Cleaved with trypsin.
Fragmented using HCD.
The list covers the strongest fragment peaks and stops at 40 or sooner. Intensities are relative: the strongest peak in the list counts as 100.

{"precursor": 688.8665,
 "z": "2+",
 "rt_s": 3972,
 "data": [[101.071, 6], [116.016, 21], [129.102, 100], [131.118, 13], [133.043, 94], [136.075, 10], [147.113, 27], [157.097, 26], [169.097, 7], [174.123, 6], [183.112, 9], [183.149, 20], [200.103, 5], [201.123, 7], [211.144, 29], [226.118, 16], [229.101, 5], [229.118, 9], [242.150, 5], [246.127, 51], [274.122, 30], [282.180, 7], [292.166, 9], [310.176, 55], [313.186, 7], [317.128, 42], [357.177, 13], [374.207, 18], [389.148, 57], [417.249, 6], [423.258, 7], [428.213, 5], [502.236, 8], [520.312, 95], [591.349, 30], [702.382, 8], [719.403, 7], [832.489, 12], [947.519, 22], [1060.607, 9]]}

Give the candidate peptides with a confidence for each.
* [Carbamyl]-IC[Carbamidomethyl]LDLQAPLYK: 0.99

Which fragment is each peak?
101.071 -> imm. Q | 129.102 -> a1 | 133.043 -> imm. C(cam) | 136.075 -> imm. Y | 147.113 -> y1 | 157.097 -> b1 | 169.097 -> internal AP | 183.149 -> internal PL-CO | 200.103 -> internal QA | 201.123 -> internal LD-CO | 211.144 -> internal PL | 229.118 -> internal LD | 242.150 -> internal LQ | 246.127 -> internal C[Carbamidomethyl]L-CO | 274.122 -> internal C[Carbamidomethyl]L | 282.180 -> internal APL | 292.166 -> y2-H2O | 310.176 -> y2 | 313.186 -> internal LQA | 317.128 -> b2 | 357.177 -> internal DLQ | 374.207 -> internal PLY | 389.148 -> internal C[Carbamidomethyl]LD | 423.258 -> y3 | 428.213 -> internal DLQA | 502.236 -> internal C[Carbamidomethyl]LDL | 520.312 -> y4 | 591.349 -> y5 | 702.382 -> y6-NH3 | 719.403 -> y6 | 832.489 -> y7 | 947.519 -> y8 | 1060.607 -> y9

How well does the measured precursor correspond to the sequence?
The computed m/z is 688.8658; the error is therefore +1.1 ppm.

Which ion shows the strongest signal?
Identity of m/z 129.102: a1 - the first residue (I), charge 1+, minus CO.

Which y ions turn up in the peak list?
y1, y2, y3, y4, y5, y6, y7, y8 and y9.